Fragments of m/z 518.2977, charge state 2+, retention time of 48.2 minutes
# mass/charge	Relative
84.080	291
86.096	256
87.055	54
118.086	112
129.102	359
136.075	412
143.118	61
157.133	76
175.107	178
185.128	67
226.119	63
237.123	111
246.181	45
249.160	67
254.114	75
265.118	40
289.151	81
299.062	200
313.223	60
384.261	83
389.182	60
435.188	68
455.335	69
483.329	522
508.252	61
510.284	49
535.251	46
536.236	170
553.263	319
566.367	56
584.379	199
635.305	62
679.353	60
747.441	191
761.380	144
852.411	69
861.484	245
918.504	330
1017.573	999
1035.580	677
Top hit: KLAAVTYNGV
Assignment confidence: 99%
Mods: none | Calculated mass: 1034.5760 Da | Precursor error: +4.6 ppm | Bonds covered: 7 of 9 | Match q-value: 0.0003 | Source protein: Septin-7 (SEPTIN7, Q16181) | Residues: 313-322 | Protein's organism: Homo sapiens | Neutral mass: 1034.581 Da
Ion assignments:
ion	m/z
immonium K-NH3	84.080
immonium L/I	86.096
immonium N	87.055
y1	118.086
immonium Y	136.075
int(LA-CO)	157.133
y2	175.107
int(LA)	185.128
int(TY-CO)	237.123
int(TY)	265.118
y3	289.151
b3	313.223
b4	384.261
y4-NH3	435.188
a5	455.335
b5	483.329
y5-H2O	535.251
y5-NH3	536.236
y5	553.263
b6-H2O	566.367
b6	584.379
y6-NH3	635.305
b7	747.441
b8	861.484
b9	918.504
precursor	1035.580

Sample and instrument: The sample comes from Homo sapiens. Conditions of this sample: run type: fraction series; strain: SK-N-MC expressing HLA-A*02:01; material: cells; health: Ewing sarcoma; treatment: untreated; extract: HLA class I peptides (bb7.2 immunoprecipitation); fraction: 6. Which protease was used? None; the peptides were measured undigested. What were the spectra measured on? Orbitrap Fusion.